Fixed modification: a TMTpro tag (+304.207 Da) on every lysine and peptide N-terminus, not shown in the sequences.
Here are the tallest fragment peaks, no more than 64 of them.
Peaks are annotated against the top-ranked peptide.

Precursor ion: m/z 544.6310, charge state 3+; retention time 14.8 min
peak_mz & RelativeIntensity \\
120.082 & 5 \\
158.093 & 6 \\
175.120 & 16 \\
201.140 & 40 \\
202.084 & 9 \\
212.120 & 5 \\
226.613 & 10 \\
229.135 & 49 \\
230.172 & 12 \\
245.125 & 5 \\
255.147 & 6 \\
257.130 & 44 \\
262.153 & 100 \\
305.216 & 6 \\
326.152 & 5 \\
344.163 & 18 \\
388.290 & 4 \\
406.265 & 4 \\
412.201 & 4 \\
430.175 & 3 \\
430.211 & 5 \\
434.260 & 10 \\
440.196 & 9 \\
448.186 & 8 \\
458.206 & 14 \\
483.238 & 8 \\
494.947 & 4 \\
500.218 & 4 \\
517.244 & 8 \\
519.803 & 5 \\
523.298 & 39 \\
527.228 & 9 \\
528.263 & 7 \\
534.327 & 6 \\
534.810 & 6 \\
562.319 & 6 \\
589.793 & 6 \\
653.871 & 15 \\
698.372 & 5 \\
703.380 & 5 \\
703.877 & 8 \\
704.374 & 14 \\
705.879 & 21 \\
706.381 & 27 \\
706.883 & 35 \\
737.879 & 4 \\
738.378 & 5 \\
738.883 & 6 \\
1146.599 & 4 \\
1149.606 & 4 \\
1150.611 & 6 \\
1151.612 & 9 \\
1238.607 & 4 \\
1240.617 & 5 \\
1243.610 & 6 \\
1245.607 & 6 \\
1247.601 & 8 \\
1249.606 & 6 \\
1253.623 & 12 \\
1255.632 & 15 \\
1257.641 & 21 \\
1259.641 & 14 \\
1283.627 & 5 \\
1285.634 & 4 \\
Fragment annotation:
158.093 → y(1)-NH3
175.120 → y(1)
245.125 → y(2)-NH3
262.153 → y(2)
305.216 → intact tag
406.265 → a(1)
434.260 → b(1)
523.298 → precursor-CH4SO³⁺
534.327 → a(2)
562.319 → b(2)
Best candidate: EQM(+15.99)KNDSR - 95%
Mods: oxidation on M3; Error: +7.2 ppm; Taxon: Mus musculus; Precursor neutral mass: 1630.871 Da; Order taken from the database: M3-D6

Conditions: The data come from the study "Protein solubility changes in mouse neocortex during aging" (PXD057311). The material is from Mus musculus. Sample details: run type: fraction series; material: neocortex; fraction: basic pH fraction 64. The peptides result from digestion with trypsin. Precursors were fragmented using HCD; instrument: Orbitrap Exploris 480.